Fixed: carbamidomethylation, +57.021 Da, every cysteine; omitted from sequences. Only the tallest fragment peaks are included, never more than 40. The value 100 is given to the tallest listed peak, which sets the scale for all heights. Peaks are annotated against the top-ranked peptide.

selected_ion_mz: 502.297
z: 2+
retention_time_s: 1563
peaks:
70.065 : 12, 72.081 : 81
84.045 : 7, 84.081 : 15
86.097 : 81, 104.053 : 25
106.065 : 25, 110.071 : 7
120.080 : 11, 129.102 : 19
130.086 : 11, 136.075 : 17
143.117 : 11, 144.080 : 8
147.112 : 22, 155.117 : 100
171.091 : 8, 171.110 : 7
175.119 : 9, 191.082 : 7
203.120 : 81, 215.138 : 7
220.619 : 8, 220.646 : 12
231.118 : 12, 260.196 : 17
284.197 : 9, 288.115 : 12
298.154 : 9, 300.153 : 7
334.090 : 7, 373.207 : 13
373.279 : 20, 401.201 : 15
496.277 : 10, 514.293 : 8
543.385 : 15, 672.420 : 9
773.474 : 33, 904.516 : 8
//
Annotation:
72.08 → Imm-V
86.10 → Imm-L/I
203.12 → a2
773.47 → y7
104.05 → Imm-M
147.11 → y1
373.28 → y3
129.10 → y1-H2O
260.20 → y2
543.39 → y5
401.20 → TEGI internal
84.08 → Imm-K-NH3
231.12 → b2
130.09 → y1-NH3
143.12 → GI-CO internal
284.20 → GIL internal
672.42 → y6
904.52 → y8
300.15 → EGI internal
171.11 → GI internal
84.05 → Imm-E-H2O
Likeliest peptide: VMTEGILLK
Confidence in the match: secure
PTMs: none
Elemental formula: C45H82N10O13S
Calculated monoisotopic mass: 1002.5784 Da
Matched intensity: 63%
Backbone bonds with an ion: 7 of 8
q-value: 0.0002
From protein: ATP-dependent RNA helicase DHR1, putative (PF3D7_1302700, Q8IET8)
Residues: 552-560
Neutral mass: 1002.579 Da
Residues the ladder does not order: G5-I6

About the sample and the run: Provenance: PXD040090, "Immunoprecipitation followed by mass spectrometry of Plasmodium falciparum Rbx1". Species: Plasmodium falciparum 3D7. Sample conditions: treatment: Myc-Trap immunoprecipitation; extract: anti-Myc immunoprecipitate eluate. The digest was prepared with trypsin. MS2 spectra: HCD, acquired on Q Exactive HF.